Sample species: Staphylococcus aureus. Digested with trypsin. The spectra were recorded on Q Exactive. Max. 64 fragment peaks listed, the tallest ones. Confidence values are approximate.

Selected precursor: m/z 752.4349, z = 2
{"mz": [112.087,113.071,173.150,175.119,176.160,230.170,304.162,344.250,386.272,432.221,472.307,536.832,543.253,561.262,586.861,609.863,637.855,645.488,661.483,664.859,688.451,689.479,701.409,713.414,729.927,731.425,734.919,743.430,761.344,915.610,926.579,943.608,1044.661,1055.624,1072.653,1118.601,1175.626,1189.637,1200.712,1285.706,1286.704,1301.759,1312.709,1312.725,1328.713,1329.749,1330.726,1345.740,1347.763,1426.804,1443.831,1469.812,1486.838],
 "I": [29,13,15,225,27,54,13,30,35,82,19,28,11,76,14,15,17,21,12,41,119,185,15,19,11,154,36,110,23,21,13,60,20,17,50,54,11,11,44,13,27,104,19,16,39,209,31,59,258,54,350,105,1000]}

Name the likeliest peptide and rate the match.
(tmt)-RK(tmt)AEEQER
Confidence in the match: very strong

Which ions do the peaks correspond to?
y1 = 175.119, y2 = 304.162, y3 = 432.221, y4 = 561.262, y6 = 761.344, y7 = 1118.601, b1 = 386.272, b4 = 943.608, b4(2+) = 472.307, b5 = 1072.653, b5(2+) = 536.832, b6 = 1200.712, b7 = 1329.749, y4-H2O = 543.253, b4-NH3 = 926.579, b5-NH3 = 1055.624, b7-NH3 = 1312.725, a4 = 915.610, a5 = 1044.661, a7 = 1301.759, p-H2O(2+) = 743.430, immonium R-NH3 = 112.087, cleaved tag = 230.170